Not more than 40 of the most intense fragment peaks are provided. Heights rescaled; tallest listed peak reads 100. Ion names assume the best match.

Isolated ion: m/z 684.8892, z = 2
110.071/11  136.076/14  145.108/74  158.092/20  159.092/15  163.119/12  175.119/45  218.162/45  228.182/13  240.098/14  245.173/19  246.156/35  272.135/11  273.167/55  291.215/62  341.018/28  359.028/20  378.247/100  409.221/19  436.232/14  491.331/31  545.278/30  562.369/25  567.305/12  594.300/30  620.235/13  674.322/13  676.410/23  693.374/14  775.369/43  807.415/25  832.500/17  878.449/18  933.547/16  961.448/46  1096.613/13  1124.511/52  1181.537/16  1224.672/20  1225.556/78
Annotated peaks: y1 (291.215); y2 (378.247); y3 (491.331); y4 (562.369); y5 (676.410); y7 (832.500); y8 (933.547); y9 (1096.613); b1 (273.167); b2 (436.232); b4 (594.300); b5 (693.374); b6 (807.415); b7 (878.449); a1 (245.173); Y immonium (136.076); tag ion (145.108)
Leading candidate: (+144.10)-QYTGVNAISK(+144.10)
ID confidence: 99%
Mods: an iTRAQ 4-plex tag on the N-terminus and an iTRAQ 4-plex tag on K10 | Explained intensity: 47% | Bonds covered: 9 of 9 | From protein: Actin-related protein 3 (Actr3, Q99JY9) | Organism: Mus musculus

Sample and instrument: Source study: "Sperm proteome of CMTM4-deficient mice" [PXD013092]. Derived from Mus musculus. Experimental condition: material: sperm; itraq mix: Cmtm4 knockout and wild type. Enzymatic digestion was performed using trypsin. Instrument: Q Exactive.